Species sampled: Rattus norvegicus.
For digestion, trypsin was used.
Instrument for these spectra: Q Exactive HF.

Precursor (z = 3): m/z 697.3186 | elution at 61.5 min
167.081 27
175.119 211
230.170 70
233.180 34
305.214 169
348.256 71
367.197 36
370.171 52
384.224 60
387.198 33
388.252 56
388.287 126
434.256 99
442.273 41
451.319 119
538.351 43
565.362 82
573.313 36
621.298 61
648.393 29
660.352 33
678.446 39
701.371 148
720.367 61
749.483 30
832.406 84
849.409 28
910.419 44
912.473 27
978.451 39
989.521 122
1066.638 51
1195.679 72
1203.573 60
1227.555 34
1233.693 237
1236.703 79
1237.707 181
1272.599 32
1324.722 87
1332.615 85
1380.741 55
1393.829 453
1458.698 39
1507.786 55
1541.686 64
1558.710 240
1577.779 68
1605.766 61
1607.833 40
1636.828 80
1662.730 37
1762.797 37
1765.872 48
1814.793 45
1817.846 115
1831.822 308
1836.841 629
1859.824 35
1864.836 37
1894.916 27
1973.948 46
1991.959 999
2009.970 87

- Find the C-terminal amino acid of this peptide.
  R, arginine.

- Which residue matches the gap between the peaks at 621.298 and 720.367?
  Observed 99.069, residue mass 99.068, matched to valine (V).

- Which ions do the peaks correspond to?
  175.12,y1 +R
387.20,y3 +PD
621.30,y5 +SF
720.37,y6 +V
849.41,y7 +E
978.45,y8 +E
434.26,b1 +(tmtpro)-E
660.35,b3 +PE
370.17,y3-NH3
1203.57,y10-H3PO4
1332.62,y11-H3PO4
1558.71,y13-H3PO4
1272.60,b8-H3PO4
1458.70,b10-H3PO4
1605.77,b11-H3PO4
1817.85,b13-H3PO4
305.21,intact tag

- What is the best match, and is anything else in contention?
  #1 (tmtpro)-EPEES(ph)REEVSFPDR (very strong, 99%)

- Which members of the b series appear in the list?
  b1 and b3.

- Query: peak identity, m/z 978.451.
  You are looking at y8 at m/z 978.451, which corresponds to the last 8 residues (EEVSFPDR), charge 1+.

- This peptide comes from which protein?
  Secretogranin-1 (Chgb, O35314), residues 486 to 499.

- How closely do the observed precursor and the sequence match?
  The deviation from the calculated m/z of 697.3181 is +0.7 ppm.